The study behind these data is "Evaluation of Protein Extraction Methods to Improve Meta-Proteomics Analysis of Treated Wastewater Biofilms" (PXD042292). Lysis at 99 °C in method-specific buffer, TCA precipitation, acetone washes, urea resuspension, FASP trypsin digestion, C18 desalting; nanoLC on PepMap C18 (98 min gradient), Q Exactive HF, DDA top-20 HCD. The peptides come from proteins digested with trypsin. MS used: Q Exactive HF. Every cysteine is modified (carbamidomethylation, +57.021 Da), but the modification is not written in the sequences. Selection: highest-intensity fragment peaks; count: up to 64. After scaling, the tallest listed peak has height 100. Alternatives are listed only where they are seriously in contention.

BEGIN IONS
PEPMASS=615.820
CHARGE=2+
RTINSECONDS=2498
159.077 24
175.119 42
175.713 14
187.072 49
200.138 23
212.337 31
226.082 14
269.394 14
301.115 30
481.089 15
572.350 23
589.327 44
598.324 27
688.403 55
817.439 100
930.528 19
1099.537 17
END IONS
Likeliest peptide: GENIEVTEAIR - 99%
Modifications: none; Cleavages seen: 6 of 10; Neutral mass: 1229.625 Da; Order not shown by the fragments: G1-E2, T7-I10
Fragment matches:
159.077  a2
175.119  y1
187.072  b2
301.115  b3
589.327  y5
688.403  y6
817.439  y7
930.528  y8